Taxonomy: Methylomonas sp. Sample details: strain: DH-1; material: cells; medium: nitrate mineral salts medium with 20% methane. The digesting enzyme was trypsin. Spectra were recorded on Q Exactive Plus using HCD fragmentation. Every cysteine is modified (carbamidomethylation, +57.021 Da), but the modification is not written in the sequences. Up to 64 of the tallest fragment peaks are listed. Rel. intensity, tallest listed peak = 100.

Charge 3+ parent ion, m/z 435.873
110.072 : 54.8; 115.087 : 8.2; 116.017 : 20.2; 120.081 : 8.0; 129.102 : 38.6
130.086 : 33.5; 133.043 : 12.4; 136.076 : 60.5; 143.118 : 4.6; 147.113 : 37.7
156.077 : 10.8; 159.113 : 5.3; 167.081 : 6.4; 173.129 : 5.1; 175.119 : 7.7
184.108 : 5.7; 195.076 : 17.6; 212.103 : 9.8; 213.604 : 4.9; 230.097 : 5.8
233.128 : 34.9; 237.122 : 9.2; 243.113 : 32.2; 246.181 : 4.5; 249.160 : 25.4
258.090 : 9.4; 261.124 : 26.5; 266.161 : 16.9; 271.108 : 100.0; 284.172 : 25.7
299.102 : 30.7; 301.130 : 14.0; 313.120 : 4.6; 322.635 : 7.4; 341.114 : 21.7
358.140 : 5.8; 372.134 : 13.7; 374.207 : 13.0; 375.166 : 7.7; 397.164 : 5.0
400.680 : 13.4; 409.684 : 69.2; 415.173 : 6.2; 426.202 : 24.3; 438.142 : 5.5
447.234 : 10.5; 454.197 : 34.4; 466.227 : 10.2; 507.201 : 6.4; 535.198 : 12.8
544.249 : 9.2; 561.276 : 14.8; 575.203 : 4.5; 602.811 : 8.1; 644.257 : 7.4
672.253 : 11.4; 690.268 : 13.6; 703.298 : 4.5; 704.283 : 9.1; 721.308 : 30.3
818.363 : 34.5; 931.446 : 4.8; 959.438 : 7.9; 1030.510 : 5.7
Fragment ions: {"110.072": "Imm-H", "129.102": "y1-H2O", "130.086": "y1-NH3", "133.043": "Imm-C(cam)", "136.076": "Imm-Y", "147.113": "y1", "184.108": "a2", "195.076": "b2-NH3", "212.103": "b2", "230.097": "int PC-CO", "233.128": "int PY-CO", "258.090": "int PC", "261.124": "int PY", "266.161": "y2-H2O", "284.172": "y2", "301.130": "int YH", "358.140": "b3-NH3", "372.134": "int PCN", "374.207": "int PYL", "375.166": "b3", "409.684": "y6(2+)", "415.173": "int NYH", "438.142": "int CNY", "447.234": "y3", "466.227": "y7(2+)", "535.198": "int PCNY", "544.249": "y4-NH3", "561.276": "y4", "575.203": "int CNYH", "672.253": "int PCNYH", "704.283": "y5-NH3", "721.308": "y5", "818.363": "y6", "931.446": "y7"}
Candidates, best first:
- NPYLPCNYHK (prob. 99%)
Theoretical neutral mass: 1304.5972 Da | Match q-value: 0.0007 | Precursor neutral mass: 1304.597 Da | Residues whose order the peaks leave open: N1-P2